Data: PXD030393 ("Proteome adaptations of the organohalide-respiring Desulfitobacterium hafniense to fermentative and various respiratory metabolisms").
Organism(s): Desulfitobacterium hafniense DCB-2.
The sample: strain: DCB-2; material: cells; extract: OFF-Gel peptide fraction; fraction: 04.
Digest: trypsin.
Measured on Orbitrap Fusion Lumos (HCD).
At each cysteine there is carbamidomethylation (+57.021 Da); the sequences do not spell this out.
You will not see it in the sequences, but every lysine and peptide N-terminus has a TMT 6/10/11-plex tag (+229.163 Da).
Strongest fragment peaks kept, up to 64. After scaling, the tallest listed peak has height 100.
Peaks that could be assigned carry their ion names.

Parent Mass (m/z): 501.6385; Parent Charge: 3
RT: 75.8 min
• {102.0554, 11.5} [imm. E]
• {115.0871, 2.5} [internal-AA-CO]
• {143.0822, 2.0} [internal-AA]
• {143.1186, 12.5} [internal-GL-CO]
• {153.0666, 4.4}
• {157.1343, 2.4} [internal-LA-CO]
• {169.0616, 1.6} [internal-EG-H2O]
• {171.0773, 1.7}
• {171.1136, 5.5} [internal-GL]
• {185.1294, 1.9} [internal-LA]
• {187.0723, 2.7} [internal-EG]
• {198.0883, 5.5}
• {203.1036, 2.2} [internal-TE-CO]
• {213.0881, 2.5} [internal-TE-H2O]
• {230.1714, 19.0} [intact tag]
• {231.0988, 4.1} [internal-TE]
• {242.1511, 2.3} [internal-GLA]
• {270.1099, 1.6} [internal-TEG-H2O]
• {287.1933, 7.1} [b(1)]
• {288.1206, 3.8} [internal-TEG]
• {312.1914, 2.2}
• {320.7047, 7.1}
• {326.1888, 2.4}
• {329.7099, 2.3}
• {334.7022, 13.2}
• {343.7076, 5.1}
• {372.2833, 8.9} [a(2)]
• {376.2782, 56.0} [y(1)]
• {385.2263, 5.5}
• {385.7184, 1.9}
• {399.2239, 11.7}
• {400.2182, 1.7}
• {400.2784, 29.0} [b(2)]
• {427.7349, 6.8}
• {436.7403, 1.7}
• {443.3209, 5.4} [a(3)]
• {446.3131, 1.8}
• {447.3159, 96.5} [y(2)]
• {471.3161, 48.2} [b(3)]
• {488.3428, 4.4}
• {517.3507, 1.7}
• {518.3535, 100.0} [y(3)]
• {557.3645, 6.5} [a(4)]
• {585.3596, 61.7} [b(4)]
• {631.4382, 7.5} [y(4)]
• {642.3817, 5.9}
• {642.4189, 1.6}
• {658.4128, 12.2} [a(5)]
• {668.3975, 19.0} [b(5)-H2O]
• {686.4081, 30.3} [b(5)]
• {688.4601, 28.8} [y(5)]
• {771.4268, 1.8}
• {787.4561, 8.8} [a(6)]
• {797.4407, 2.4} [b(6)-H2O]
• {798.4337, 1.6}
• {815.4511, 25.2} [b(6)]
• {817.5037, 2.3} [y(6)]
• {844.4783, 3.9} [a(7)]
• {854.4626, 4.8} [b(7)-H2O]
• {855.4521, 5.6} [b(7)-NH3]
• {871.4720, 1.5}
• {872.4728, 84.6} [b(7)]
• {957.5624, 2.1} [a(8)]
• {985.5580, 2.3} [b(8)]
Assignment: GLANTEGLAAK [high]
Modified residues: only the fixed ones; Calculated mass: 1501.8870 Da; Share of listed intensity explained: 89%; Bonds covered: 10 of 10; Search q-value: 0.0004; Protein: Uncharacterized protein (Dhaf_3720, B8FRH6); Protein positions: 81-91; Observed mass: 1501.894 Da